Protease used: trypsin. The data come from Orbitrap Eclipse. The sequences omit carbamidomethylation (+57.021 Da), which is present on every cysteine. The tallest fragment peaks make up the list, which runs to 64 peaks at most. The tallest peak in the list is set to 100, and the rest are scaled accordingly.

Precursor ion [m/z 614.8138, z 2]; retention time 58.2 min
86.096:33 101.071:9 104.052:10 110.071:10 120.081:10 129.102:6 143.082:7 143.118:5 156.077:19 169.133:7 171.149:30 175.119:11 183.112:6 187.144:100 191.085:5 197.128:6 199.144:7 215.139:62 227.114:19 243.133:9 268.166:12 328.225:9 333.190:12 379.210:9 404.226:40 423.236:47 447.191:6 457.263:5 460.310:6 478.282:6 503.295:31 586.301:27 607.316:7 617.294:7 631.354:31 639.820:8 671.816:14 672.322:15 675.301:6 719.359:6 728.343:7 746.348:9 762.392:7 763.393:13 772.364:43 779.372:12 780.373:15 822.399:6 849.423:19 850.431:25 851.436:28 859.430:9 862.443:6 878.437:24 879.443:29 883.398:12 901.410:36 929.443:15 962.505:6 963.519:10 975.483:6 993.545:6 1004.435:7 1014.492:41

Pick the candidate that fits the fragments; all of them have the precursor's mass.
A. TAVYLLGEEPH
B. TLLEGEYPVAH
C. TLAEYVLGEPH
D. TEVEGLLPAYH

The peptide is TLLEGEYPVAH (B).

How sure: 99%
Ion assignments: 187.144 -> a2; 215.139 -> b2; 423.236 -> y4; 772.364 -> y7; 1014.492 -> y9; 901.410 -> y8; 86.096 -> immonium L/I; 586.301 -> y5; 227.114 -> y2; 156.077 -> y1; 883.398 -> y8-H2O; 268.166 -> int. PVA; 110.071 -> immonium H; 243.133 -> int. LE; 328.225 -> b3; 447.191 -> int. GEYP; 197.128 -> b2-H2O; 457.263 -> b4